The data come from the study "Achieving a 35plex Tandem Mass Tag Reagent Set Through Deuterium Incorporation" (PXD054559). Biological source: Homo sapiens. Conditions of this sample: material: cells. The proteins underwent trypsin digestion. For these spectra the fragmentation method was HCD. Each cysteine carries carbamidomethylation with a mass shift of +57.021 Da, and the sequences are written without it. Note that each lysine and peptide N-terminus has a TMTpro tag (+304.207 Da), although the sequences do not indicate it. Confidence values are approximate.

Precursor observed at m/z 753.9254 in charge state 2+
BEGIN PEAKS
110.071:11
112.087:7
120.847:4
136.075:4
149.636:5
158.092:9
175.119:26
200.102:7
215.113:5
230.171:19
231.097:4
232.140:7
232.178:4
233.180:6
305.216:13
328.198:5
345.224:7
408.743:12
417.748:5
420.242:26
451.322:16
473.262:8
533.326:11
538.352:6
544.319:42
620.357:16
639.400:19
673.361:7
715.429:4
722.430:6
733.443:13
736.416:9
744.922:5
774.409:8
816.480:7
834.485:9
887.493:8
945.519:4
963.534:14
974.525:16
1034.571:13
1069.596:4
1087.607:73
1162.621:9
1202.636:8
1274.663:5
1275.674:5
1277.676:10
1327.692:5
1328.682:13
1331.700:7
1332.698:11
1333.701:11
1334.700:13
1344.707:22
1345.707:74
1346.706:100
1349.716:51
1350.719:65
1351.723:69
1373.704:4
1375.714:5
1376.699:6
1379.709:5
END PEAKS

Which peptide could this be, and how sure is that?
DLSLTEAQIGR (0.99)

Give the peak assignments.
112.087 is imm R-17, 158.092 is y1-17, 175.119 is y1, 215.113 is y2-17, 232.140 is y2, 305.216 is tag ion, 328.198 is y3-17, 345.224 is y3, 420.242 is b1, 533.326 is b2, 544.319 is y5, 620.357 is b3, 673.361 is y6, 715.429 is b4-18, 733.443 is b4, 744.922 is parent-18^2, 774.409 is y7, 816.480 is b5-18, 834.485 is b5, 887.493 is y8, 945.519 is b6-18, 963.534 is b6, 974.525 is y9, 1034.571 is b7, 1069.596 is y10-18, 1087.607 is y10, 1162.621 is b8

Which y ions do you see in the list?
y1, y2, y3, y5, y6, y7, y8, y9 and y10.

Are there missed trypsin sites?
None present.

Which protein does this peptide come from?
Zinc finger protein 507 (ZNF507, Q8TCN5), residues 425 to 435.

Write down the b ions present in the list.
b1, b2, b3, b4, b5, b6, b7 and b8.